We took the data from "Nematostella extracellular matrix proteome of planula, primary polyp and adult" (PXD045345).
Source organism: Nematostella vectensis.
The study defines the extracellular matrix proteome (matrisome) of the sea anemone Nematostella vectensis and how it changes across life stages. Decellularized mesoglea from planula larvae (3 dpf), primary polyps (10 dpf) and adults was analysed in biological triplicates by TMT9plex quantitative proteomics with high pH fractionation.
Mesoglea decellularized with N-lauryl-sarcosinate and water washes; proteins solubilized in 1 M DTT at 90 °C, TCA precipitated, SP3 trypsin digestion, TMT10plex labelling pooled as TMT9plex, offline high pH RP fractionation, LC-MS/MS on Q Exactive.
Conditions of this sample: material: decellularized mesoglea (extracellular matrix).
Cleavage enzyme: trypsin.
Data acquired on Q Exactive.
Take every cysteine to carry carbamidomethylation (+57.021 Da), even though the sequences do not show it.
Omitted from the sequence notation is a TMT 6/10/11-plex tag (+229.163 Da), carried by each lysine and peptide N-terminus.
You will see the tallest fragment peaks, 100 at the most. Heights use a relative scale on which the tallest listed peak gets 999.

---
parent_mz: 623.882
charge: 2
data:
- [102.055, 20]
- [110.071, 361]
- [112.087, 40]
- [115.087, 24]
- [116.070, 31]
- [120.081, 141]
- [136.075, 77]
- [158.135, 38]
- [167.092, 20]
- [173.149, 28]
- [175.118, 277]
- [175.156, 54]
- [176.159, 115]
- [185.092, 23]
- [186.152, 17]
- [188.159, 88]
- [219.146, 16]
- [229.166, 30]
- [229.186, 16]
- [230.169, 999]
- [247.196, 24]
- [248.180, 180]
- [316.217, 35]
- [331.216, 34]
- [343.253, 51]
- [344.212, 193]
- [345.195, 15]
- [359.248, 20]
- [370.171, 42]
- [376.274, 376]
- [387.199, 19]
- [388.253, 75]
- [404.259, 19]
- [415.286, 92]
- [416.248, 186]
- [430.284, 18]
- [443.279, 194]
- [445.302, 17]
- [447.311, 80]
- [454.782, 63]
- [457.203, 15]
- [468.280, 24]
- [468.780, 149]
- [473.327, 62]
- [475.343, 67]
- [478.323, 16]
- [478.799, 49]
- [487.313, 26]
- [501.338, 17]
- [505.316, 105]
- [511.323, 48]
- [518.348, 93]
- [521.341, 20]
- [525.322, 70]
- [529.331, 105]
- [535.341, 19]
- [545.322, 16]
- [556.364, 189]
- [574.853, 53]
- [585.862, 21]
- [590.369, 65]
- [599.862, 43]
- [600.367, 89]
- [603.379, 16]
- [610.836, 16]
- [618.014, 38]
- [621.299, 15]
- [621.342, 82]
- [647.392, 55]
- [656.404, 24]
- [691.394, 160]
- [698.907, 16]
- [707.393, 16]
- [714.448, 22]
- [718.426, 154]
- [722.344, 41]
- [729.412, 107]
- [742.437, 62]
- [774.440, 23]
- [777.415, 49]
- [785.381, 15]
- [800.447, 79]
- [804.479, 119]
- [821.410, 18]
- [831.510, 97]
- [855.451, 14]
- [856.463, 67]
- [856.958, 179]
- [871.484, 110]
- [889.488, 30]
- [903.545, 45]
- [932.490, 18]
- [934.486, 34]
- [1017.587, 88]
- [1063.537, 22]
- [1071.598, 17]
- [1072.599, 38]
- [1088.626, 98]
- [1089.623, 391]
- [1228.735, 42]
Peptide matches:
* GVGLWEK [tentative, 45%]
* GGVLWEK [speculative, 30%]
Annotated peaks, taking the likeliest candidate:
ion	m/z
tag ion	230.17
y1	376.27
b3	443.28
b4	556.36
y3	691.39
y4	804.48
b6	871.48
y2	505.32
a3	415.29
b5	742.44
a5	714.45
imm. E	102.06
y1-17	359.25